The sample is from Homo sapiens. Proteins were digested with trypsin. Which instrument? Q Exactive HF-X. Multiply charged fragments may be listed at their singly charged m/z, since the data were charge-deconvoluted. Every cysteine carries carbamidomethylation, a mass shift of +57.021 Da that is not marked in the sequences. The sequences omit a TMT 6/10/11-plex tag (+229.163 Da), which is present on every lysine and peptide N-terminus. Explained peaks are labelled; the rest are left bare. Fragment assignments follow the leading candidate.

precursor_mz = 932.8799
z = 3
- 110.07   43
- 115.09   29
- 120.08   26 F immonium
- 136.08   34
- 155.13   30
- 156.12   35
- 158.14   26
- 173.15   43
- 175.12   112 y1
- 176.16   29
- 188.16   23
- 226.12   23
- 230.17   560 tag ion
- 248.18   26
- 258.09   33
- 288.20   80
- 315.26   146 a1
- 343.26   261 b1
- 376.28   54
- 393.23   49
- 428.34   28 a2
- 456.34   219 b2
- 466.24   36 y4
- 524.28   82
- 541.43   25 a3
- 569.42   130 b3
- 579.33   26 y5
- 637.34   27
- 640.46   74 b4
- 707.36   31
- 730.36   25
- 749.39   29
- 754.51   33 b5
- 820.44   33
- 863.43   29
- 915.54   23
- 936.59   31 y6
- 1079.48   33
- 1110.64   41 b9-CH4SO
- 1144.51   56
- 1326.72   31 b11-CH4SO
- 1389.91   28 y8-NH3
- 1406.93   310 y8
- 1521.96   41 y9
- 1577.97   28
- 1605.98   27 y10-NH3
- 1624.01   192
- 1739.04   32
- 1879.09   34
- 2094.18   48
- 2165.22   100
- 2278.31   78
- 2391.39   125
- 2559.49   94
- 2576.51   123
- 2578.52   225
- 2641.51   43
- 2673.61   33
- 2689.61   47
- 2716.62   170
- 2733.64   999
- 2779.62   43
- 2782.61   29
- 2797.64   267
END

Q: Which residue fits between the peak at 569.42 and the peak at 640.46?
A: Observed difference: 71.04. Matching residue: alanine (A). Residue mass: 71.04.

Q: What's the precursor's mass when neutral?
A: Using (m/z − 1.00728) × 3, the mass is 2795.618 Da.

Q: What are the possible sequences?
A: ILIANTGM[Oxidation]DTDKIKIFGSR, confident

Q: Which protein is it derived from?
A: T-complex protein 1 subunit beta (CCT2, P78371), residues 237 to 255.

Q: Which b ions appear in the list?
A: b1, b2, b3, b4 and b5.

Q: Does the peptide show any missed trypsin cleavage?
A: The sequence shows 2: after K12 and K14.